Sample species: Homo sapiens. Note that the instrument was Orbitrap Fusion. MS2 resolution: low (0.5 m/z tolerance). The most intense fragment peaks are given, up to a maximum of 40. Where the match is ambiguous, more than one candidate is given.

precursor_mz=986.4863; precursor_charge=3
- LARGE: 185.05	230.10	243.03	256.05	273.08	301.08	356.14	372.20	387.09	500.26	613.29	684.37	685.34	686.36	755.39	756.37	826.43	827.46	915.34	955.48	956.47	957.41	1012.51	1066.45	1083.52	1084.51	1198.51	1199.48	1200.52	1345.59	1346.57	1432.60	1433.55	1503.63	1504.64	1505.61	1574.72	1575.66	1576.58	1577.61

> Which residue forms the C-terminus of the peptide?
Arginine, i.e. R.

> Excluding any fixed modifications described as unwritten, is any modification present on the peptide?
Yes - a heavy SILAC label on R27.

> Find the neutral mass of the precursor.
A neutral mass of 2956.437 Da follows from (m/z − 1.00728) × 3.

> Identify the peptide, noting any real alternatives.
NWADAQTQIQNIAASFDQEAAAILMAR[+10.0083] [99%]

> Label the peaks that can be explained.
185.05: y1 | 256.05: y2 | 387.09: y3 | 500.26: y4 | 613.29: y5 | 684.37: y6 | 755.39: y7 | 826.43: y8 | 955.48: y9 | 1083.52: y10 | 1198.51: y11 | 1345.59: y12 | 1432.60: y13 | 1503.63: y14 | 1574.72: y15 | 301.08: b2 | 372.20: b3 | 686.36: b6 | 915.34: b8 | 1066.45: b19 2+ | 273.08: a2 | 685.34: y6 iso1 | 756.37: y7 iso1 | 827.46: y8 iso1 | 956.47: y9 iso1 | 1084.51: y10 iso1 | 1346.57: y12 iso1 | 1433.55: y13 iso1 | 1504.64: y14 iso1

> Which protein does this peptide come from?
Protein transport protein Sec23A (SEC23A, Q15436), residues 502 to 528.

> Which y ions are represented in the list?
y1, y2, y3, y4, y5, y6, y7, y8, y9, y10, y11, y12, y13, y14 and y15.

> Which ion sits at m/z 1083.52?
Ion: y10. m/z: 1083.52. Corresponds to the last 10 residues (QEAAAILMAR), charge 1+.